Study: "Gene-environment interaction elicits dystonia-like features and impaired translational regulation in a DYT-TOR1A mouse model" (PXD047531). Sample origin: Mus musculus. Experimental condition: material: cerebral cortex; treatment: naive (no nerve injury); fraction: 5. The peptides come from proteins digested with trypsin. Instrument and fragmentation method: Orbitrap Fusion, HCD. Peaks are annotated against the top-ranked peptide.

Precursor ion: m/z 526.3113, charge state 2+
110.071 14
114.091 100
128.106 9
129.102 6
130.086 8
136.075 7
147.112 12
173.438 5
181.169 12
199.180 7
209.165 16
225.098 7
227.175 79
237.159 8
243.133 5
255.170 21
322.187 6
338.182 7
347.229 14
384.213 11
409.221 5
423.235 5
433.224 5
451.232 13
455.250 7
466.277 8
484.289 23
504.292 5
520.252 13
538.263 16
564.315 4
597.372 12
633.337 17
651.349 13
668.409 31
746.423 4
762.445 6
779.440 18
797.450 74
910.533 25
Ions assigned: y(1) (147.11); y(3) (347.23); y(4) (484.29); y(5) (597.37); y(6) (668.41); y(7) (797.45); y(8) (910.53); b(2) (255.17); b(3) (384.21); b(4) (455.25); y(1)-H2O (129.10); y(1)-NH3 (130.09); y(4)-H2O (466.28); y(7)-H2O (779.44); b(2)-H2O (237.16); a(1) (114.09); a(2) (227.18); int(HS) (225.10); int(LE) (243.13); int(ALH) (322.19); int(LHS) (338.18); int(ALHS) (409.22); int(EALH) (451.23); immonium H (110.07)
Putative peptide: (ac)-VLEALHSIK (likely)
Measured neutral mass: 1050.608 Da